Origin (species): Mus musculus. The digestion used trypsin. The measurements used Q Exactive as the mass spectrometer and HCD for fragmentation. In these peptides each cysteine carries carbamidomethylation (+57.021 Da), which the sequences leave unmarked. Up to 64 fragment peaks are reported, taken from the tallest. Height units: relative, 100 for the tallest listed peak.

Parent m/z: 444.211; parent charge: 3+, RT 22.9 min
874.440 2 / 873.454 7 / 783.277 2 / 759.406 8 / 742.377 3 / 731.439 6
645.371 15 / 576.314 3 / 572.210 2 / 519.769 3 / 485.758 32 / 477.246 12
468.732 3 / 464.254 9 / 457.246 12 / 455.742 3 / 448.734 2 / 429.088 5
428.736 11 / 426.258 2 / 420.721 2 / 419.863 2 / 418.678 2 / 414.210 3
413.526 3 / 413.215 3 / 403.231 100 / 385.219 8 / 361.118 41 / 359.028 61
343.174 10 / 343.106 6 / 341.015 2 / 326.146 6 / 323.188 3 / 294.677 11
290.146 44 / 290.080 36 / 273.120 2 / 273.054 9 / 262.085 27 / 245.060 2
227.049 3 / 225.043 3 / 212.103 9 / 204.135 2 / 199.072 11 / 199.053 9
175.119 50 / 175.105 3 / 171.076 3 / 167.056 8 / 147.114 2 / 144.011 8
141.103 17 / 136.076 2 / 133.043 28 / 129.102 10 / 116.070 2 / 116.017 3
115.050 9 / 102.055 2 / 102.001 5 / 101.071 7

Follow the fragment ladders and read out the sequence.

The precursor, m/z 444.211 with charge state 3+, has neutral mass 1329.611 Da.

y series from the C-terminal end, starting value H2O + H+ (19.018):
y1 175.119: +156.101 = R
y2 290.146: +115.027 = D
y3 403.231: +113.085 = L/I
y 645.371: +242.140 = possibly E + L/I, or K + N
y 759.406: +114.035 = N
y 873.454: +114.048 = N
From the last y ion to the whole peptide (MH+): 457.16 = an open gap

b ions read from the N-terminal end; the starting point is a proton (1.007):
b2 290.080: +289.073 = possibly C(+57.02) + E
b3 361.118: +71.038 = A
b5 572.210: +211.092 = possibly N + P

The complement of y 873.454 lies 97.05 from b 361.118: P

From these steps alone: [gap 289.073]APNN[gap 242.140]LDR. Read L as L or I.

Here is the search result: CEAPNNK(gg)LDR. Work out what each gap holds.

289.073 = C(cam)E (calculated 289.073)
242.140 = K(gg) (calculated 242.138)
Whole peptide: calculated 1329.610 Da, measured 1329.611.

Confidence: confident
Peak assignments: 175.119: y1 | 290.146: y2 | 403.231: y3 | 645.371: y4 | 323.188: y4^2 | 759.406: y5 | 873.454: y6 | 485.758: y7^2 | 290.080: b2 | 361.118: b3 | 572.210: b5 | 273.120: y2-NH3 | 385.219: y3-H2O | 477.246: y7-NH3^2 | 343.106: b3-H2O | 133.043: a1 | 262.085: a2 | 212.103: PN internal | 326.146: PNN internal | 102.055: Imm-E